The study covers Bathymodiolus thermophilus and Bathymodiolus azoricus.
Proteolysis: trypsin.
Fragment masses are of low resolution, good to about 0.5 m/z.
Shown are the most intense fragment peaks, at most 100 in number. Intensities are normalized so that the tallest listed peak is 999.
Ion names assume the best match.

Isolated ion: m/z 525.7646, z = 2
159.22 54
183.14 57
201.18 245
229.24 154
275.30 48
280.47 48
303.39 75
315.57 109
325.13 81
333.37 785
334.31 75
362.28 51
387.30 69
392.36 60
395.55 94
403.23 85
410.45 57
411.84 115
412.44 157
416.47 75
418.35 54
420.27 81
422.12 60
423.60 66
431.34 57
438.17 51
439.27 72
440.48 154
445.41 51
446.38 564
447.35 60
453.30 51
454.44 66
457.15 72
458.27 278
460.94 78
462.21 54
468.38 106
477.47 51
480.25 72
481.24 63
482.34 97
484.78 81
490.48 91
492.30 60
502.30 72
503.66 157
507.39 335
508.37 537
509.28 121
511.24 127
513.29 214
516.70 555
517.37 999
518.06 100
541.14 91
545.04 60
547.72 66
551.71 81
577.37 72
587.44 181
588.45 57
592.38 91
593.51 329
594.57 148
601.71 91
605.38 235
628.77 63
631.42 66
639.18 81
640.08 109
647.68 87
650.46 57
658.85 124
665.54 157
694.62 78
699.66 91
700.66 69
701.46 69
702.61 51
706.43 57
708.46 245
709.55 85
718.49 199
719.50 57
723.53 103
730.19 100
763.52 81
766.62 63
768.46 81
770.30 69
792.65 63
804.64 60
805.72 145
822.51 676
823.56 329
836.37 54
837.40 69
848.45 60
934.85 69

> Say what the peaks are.
y3	333.37
y7	822.51
y4	446.38
precursor-H2O++	516.70
y5	593.51
y7 isotope	823.56
b4	458.27
a2	201.18
y6	708.46
b5	605.38
b6	718.49
b5-H2O	587.44
b2	229.24
y5 isotope	594.57
y7++	411.84
y8++	468.38
y6 isotope	709.55
a5	577.37
b6-NH3	701.46
y4 isotope	447.35
b6 isotope	719.50

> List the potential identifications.
  DLNDFLSAR (99%)

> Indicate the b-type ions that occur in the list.
b2, b4, b5 and b6.

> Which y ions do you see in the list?
y3, y4, y5, y6, y7 and y8.

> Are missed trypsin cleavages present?
None were missed.